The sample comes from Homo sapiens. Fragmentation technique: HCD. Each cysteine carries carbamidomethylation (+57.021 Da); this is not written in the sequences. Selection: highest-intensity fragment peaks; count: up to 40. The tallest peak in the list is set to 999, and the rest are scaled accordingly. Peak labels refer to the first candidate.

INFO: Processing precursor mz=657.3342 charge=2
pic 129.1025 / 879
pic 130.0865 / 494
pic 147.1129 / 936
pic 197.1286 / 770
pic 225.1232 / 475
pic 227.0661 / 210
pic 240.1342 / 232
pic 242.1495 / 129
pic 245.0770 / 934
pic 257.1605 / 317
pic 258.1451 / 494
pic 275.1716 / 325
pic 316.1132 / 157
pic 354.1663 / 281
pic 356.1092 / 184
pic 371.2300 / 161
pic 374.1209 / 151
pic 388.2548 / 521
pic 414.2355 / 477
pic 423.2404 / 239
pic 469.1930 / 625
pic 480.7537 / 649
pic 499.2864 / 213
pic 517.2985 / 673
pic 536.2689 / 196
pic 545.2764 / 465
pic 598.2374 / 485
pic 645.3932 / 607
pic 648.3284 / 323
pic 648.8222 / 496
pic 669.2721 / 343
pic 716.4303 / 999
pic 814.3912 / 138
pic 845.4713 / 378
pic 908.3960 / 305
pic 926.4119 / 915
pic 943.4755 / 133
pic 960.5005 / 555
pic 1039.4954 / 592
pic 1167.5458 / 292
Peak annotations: 147.1129 is y1; 275.1716 is y2; 388.2548 is y3; 517.2985 is y4; 645.3932 is y5; 716.4303 is y6; 845.4713 is y7; 423.2404 is y7 2+; 960.5005 is y8; 480.7537 is y8 2+; 545.2764 is y9 2+; 225.1232 is b2; 354.1663 is b3; 469.1930 is b4; 598.2374 is b5; 669.2721 is b6; 926.4119 is b8; 1039.4954 is b9; 1167.5458 is b10; 129.1025 is y1-H2O; 130.0865 is y1-NH3; 257.1605 is y2-H2O; 258.1451 is y2-NH3; 371.2300 is y3-NH3; 499.2864 is y4-H2O; 414.2355 is y7-H2O 2+; 943.4755 is y8-NH3; 536.2689 is y9-H2O 2+; 908.3960 is b8-H2O; 197.1286 is a2; 648.3284 is parent-H2O 2+; 648.8222 is parent-NH3 2+; 227.0661 is int ED-H2O; 242.1495 is int LQ; 245.0770 is int ED; 316.1132 is int DEA; 356.1092 is int EDE-H2O; 374.1209 is int EDE
Likeliest peptide: [-17.0265]-QLEDEAKELQK
Estimated confidence: 0.99
PTMs: cyclisation to pyroglutamate on the N-terminus
Calculated mass: 1312.6511 Da
Share of listed intensity explained: 98%
Bond coverage: 9 of 10
Species: Homo sapiens
Neutral mass: 1312.654 Da